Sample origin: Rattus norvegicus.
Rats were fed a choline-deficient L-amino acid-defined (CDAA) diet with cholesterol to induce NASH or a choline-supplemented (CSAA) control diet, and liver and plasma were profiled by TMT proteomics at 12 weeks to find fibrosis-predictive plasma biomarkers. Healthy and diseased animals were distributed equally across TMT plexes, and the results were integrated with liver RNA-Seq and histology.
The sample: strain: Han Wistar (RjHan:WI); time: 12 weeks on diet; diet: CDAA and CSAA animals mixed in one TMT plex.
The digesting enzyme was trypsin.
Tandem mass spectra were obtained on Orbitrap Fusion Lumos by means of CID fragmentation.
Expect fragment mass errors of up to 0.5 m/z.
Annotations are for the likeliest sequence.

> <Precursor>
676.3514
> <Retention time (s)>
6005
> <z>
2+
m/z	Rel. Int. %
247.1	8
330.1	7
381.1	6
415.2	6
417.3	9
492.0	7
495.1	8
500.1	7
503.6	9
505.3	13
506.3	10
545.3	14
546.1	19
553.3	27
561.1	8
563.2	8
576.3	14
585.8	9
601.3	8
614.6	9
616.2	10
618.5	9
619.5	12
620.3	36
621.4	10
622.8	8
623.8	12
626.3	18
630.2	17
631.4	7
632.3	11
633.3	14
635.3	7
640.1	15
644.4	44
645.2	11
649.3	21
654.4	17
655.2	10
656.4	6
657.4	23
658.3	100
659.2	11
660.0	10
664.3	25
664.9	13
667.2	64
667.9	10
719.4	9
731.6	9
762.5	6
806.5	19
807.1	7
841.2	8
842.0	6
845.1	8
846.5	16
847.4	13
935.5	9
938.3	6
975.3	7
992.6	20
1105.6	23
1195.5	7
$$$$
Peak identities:
* 505.3 = y2
* 620.3 = y3
* 719.4 = y4
* 806.5 = y5
* 935.5 = y6
* 992.6 = y7
* 1105.6 = y8
* 553.3 = y8++
* 247.1 = b2
* 417.3 = b4
* 546.1 = b5
* 633.3 = b6
* 667.2 = p-H2O++
* 621.4 = y3 13C
ID: VM(+15.99)IGESVDEK(+229.16) - 99%
Mods: oxidation on M2 and a TMT 6/10/11-plex tag on K10
Matched intensity: 30%
Observed mass: 1350.688 Da
Residues whose order the peaks leave open: V1-M2, E9-K10